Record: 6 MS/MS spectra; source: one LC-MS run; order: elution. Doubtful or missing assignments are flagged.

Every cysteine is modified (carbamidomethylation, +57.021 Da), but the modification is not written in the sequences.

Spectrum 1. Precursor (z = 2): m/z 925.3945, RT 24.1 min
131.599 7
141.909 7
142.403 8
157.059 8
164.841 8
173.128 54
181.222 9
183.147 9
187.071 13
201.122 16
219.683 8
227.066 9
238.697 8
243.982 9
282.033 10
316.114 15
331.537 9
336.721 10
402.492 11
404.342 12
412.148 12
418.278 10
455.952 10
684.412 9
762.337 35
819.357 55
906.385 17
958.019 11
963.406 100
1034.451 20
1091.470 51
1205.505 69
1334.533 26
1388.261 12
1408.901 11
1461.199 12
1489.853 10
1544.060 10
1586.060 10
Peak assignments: 963.406 [y11], 1205.505 [y15], 819.357 [y9], 173.128 [a2], 1091.470 [y13], 762.337 [y8], 1334.533 [y16], 1034.451 [y12], 906.385 [y10], 201.122 [b2], 316.114 [GEE internal], 187.071 [GE internal]
Leading candidate: TVGEEEGGGAGSGGGSEEGAR (prob. 90%)
Modifications: none; Precursor mass error: +1.2 ppm; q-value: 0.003; Protein: Kinesin-like protein KIF1C (KIF1C, O43896)

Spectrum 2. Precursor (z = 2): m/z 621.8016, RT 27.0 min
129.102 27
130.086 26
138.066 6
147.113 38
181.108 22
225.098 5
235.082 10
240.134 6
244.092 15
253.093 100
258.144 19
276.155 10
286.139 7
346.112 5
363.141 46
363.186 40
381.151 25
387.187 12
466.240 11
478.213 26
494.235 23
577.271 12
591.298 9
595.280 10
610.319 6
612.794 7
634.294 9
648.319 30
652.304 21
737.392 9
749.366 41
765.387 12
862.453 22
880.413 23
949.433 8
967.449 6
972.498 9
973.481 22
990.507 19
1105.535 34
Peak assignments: 253.093 [b2], 363.141 [b3-H2O], 749.366 [y7], 363.186 [y3], 147.113 [y1], 1105.535 [y10], 648.319 [y6], 129.102 [y1-H2O], 478.213 [y4], 130.086 [y1-NH3], 381.151 [b3], 880.413 [b8], 494.235 [b4], 973.481 [y9-NH3], 862.453 [y8], 652.304 [b6], 258.144 [y2-H2O], 990.507 [y9], 244.092 [DQ internal], 577.271 [b5-H2O], 765.387 [b7], 387.187 [TGLD internal], 466.240 [a4], 235.082 [b2-H2O], 276.155 [y2], 595.280 [b5], 591.298 [y5], 972.498 [y9-H2O], 737.392 [a7], 634.294 [b6-H2O], 949.433 [b9-H2O], 286.139 [GLD internal], 612.794 [precursor-H2O 2+], 967.449 [b9], 225.098 [a2]
Leading candidate: HDQLTGLDSEK (prob. 99%)
Modifications: none; Precursor mass error: -0.1 ppm; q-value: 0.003; Protein: Kinesin-like protein KIF1C (KIF1C, O43896)

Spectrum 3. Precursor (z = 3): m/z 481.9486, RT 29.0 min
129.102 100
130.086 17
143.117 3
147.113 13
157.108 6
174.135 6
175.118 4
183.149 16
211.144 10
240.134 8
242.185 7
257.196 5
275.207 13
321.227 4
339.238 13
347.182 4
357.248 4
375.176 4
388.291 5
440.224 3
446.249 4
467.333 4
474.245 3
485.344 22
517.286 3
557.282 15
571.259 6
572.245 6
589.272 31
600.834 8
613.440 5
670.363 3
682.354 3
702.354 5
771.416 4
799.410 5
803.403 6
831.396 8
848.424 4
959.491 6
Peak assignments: 129.102 [y1-H2O], 589.272 [b4], 485.344 [y4], 130.086 [y1-NH3], 339.238 [KPL internal], 147.113 [y1], 275.207 [y2], 831.396 [b6], 803.403 [a6], 959.491 [b7], 571.259 [b4-H2O], 572.245 [b4-NH3], 702.354 [b5], 613.440 [y5], 257.196 [y2-H2O], 388.291 [y3], 347.182 [a2], 446.249 [a3], 467.333 [y4-H2O], 375.176 [b2], 474.245 [b3]
Leading candidate: RW(diox)VDLEKPLKK (prob. 90%)
Modifications: dioxidation on W2; Precursor mass error: -0.4 ppm; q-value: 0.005; Protein: Tyrosine-protein phosphatase non-receptor type 21 (PTPN21, Q16825)

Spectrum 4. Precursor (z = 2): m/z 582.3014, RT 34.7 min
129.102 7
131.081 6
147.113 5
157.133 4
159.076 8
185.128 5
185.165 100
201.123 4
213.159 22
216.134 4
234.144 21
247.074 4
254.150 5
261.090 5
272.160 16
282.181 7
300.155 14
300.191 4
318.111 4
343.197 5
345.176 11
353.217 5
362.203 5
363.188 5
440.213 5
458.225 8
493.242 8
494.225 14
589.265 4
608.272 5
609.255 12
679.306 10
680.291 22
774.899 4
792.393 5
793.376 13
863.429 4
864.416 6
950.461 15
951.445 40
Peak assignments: 185.165 [a2], 951.445 [y9], 213.159 [b2], 680.291 [y6], 234.144 [y2], 272.160 [ISA internal], 494.225 [y4], 300.155 [LAD internal], 793.376 [y7], 609.255 [y5], 345.176 [y3-H2O], 159.076 [SA internal], 282.181 [b3-H2O], 129.102 [y1-H2O], 864.416 [y8], 131.081 [SA-CO internal], 185.128 [AL internal], 363.188 [y3], 353.217 [b4-H2O], 343.197 [SALA internal], 147.113 [y1], 261.090 [MQ(deam) internal], 254.150 [ISA-H2O internal], 216.134 [y2-H2O], 157.133 [AL-CO internal], 201.123 [IS internal], 247.074 [DM internal], 318.111 [ADM internal], 300.191 [b3]
Leading candidate: VISALADMQ(deam)SK (prob. 95%)
Modifications: deamidation on Q9; Precursor mass error: -1.8 ppm; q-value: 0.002; Protein: Kinesin-like protein KIF1C (KIF1C, O43896)

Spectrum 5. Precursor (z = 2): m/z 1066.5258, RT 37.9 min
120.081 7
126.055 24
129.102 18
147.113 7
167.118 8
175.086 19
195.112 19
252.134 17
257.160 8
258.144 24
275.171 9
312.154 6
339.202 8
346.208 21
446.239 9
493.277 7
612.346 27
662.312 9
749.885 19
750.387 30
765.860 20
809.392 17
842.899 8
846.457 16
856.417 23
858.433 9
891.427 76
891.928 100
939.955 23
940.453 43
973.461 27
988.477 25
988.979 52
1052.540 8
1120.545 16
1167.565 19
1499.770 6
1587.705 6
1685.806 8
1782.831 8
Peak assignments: 891.928 [y16 2+ isotope], 891.427 [y16 2+], 988.979 [y18 2+ isotope], 940.453 [y17 2+ isotope], 988.477 [y18 2+], 258.144 [y2-NH3], 939.955 [y17 2+], 346.208 [y3], 765.860 [y13 2+], 129.102 [a2], 809.392 [y6], 252.134 [PPG internal], 1120.545 [y9], 446.239 [PPPPG internal], 275.171 [y2], 842.899 [y15 2+], 257.160 [y2-H2O], 147.113 [y1], 120.081 [imm F], 493.277 [y4], 312.154 [PVD internal]
Leading candidate: GVPPPPGPPSEPVDW(ox)NFAQK (prob. 75%)

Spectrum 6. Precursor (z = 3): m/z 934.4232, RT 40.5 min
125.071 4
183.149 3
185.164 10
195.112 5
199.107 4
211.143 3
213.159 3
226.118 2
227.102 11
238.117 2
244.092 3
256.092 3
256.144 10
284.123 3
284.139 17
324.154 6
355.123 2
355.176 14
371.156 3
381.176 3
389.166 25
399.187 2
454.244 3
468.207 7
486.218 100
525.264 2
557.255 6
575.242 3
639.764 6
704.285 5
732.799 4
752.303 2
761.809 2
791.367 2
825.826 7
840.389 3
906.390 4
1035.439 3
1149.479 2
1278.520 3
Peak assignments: 486.218 [y5], 389.166 [y4], 284.139 [PW internal], 355.176 [PWA internal], 227.102 [PE internal], 185.164 [a2], 256.144 [PW-CO internal], 468.207 [y5-H2O], 324.154 [PPE internal], 557.255 [y6], 195.112 [PP internal], 199.107 [PE-CO internal], 371.156 [y4-H2O], 183.149 [IP-CO internal], 213.159 [b2], 381.176 [PPEG internal], 840.389 [y8], 211.143 [IP internal], 284.123 [PEG internal], 454.244 [VPWA internal], 244.092 [QD internal], 525.264 [PLAQD internal]
Leading candidate: VIPLAQDHEDENEEGGEVPWAPPEGS (prob. 60%)

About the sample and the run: Origin (species): Homo sapiens. The sample: material: purified recombinant KIF1C-GFP with PTPN21 FERM domain; treatment: PTPN21 FERM domain; salt: 150 mM NaCl. Digestion enzyme: trypsin. Instrument of acquisition: Orbitrap Fusion.